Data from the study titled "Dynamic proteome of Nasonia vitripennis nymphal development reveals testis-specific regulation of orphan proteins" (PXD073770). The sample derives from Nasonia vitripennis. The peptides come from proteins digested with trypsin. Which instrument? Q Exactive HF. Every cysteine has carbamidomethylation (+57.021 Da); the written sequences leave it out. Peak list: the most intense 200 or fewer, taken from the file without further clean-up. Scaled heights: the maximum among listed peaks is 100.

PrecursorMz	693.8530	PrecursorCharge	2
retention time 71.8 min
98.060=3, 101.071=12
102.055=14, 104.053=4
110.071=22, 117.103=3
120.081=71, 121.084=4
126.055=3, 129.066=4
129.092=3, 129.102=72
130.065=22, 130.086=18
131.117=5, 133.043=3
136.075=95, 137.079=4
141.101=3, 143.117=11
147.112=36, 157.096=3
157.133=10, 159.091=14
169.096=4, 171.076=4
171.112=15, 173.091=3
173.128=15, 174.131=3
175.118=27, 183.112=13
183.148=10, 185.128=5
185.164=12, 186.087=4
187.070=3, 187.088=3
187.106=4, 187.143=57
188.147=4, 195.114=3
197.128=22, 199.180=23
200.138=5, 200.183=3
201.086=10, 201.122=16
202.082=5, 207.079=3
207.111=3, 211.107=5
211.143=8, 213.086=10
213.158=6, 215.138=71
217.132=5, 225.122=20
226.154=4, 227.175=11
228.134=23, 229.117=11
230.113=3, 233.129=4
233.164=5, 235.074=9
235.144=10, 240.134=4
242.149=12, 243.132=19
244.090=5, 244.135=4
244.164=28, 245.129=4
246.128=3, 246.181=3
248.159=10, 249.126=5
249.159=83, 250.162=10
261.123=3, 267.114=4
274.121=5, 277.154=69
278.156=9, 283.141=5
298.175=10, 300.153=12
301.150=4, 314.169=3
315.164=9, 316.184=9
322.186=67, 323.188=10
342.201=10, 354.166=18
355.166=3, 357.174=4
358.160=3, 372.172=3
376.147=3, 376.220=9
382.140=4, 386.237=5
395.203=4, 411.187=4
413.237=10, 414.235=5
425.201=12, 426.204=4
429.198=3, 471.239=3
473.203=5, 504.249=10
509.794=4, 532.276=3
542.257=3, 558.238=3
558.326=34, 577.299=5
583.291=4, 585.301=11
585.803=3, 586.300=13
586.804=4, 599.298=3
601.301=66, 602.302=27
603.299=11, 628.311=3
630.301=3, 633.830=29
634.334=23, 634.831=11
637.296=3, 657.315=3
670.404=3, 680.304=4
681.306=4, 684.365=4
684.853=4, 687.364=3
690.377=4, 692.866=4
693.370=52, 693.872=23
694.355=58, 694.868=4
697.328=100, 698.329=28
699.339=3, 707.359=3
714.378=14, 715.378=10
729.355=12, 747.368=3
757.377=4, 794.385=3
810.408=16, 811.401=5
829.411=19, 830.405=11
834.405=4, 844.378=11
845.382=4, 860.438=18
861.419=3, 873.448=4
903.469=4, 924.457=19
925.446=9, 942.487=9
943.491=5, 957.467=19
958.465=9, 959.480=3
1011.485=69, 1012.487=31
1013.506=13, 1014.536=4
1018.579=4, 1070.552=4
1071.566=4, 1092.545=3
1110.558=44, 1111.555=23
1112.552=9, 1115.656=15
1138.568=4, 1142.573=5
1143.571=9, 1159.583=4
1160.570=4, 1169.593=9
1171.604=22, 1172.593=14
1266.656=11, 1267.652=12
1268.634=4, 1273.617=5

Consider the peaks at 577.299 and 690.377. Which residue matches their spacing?
gap=113.078; residue=leucine or isoleucine (L/I); residue mass=113.084

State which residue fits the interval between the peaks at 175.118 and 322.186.
Gap: 147.068 | Match: phenylalanine (F) | Residue mass: 147.068

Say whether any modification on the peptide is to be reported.
No, there is none to report.

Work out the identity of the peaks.
y1 (175.118) | y2 (322.186) | y5 (697.328) | y6 (810.408) | y7 (924.457) | y8 (1011.485) | y9 (1110.558) | y10 (1273.617) | b2 (277.154) | b3 (376.220) | b5 (577.299) | b6 (690.377) | y5-NH3 (680.304) | y9-H2O (1092.545) | y10-H2O(2+) (628.311) | a2 (249.159) | p-H2O(2+) (684.853) | int VSN-H2O (283.141) | int VSN (301.150) | int SNI (315.164) | int PYD (376.147) | int VSNI (414.235) | Imm-F (120.081) | Imm-Y (136.075) | Imm-F+i (121.084) | Imm-Y+i (137.079) | a2+i (250.162) | b2+i (278.156) | y2+i (323.188) | y5+i (698.329) | y5+2i (699.339) | y8+i (1012.487) | y9+i (1111.555) | y9+2i (1112.552)

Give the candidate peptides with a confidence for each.
IYVSNIPYDFR
Confidence: very high
Apparently also in the isolation window: EIEALDLPPMEK [z=2] - y1 (147.112) | b2 (243.132) | b3 (372.172) | y4 (504.249) | y5 (601.301) | y6 (714.378) | y7 (829.411) | y8 (942.487) | y10 (1142.573)